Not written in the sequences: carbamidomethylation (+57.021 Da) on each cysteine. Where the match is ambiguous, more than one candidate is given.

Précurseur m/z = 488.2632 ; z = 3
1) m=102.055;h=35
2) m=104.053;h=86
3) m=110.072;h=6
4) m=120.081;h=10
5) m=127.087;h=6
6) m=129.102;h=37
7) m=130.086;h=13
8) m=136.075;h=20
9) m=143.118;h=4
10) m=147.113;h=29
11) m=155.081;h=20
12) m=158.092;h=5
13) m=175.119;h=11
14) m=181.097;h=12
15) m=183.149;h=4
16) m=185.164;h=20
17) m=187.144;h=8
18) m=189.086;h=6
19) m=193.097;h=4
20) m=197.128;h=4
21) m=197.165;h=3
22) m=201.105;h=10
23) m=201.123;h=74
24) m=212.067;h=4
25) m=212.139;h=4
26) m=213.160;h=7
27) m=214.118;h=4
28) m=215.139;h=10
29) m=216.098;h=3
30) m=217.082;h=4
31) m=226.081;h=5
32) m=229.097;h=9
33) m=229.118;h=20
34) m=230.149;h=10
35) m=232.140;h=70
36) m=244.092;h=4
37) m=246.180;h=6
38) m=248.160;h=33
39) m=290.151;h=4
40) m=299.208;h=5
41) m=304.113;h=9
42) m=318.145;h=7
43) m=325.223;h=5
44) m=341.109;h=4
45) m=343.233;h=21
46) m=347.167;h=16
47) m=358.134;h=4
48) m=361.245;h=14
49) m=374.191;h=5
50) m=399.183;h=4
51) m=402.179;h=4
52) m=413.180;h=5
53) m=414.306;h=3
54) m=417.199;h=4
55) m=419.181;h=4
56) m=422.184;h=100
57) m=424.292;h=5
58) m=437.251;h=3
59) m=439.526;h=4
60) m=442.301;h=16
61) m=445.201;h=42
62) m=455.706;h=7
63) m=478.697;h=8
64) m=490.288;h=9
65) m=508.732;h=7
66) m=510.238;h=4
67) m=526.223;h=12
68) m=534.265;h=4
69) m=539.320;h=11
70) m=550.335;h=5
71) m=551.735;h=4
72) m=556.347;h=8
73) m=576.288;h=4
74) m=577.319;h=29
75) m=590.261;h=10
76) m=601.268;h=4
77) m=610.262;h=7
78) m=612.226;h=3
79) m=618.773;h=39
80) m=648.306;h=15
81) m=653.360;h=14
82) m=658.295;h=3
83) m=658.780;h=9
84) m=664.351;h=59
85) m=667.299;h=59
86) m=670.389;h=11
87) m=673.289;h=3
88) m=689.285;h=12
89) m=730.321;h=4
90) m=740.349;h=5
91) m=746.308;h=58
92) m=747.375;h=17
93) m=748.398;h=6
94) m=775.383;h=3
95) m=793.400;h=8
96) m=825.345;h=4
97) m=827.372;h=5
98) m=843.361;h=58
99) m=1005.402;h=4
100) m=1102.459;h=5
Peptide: KTIVNNESSEITK
Match probability: 99%
Modified residues: none; Theoretical neutral mass: 1461.7675 Da; Error: +0.2 ppm; Matched intensity: 27%; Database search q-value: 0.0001; Organism: Marchantia polymorpha; Neutral mass: 1461.768 Da; Stretches of unproven order: K1-T2
Fragment assignments: imm. E at 102.055 | y1-H2O at 129.102 | y1-NH3 at 130.086 | y1 at 147.113 | b2-H2O at 212.139 | b2 at 230.149 | y2 at 248.160 | int(ESS) at 304.113 | b3-H2O at 325.223 | b3 at 343.233 | int(NNE) at 358.134 | y3 at 361.245 | a4 at 414.306 | int(SSEI) at 417.199 | b4-H2O at 424.292 | b4 at 442.301 | y4 at 490.288 | b5-NH3 at 539.320 | b5 at 556.347 | y5 at 577.319 | b6-NH3 at 653.360 | y6 at 664.351 | b6 at 670.389 | y7-H2O at 775.383 | y7 at 793.400

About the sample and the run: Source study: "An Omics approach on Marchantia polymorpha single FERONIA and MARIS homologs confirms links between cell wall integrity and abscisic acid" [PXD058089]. The analysed material came from Marchantia polymorpha. Sample conditions: run type: fraction series; material: thallus with rhizoids; pooled conditions: Tak-1, Tak-2, Mpfer-1, Mpmri-1; extract: strong cation exchange fractionation; fraction: SCX fraction 7. The sample was digested using trypsin. The spectra come from Q Exactive Plus, and fragmentation was by HCD.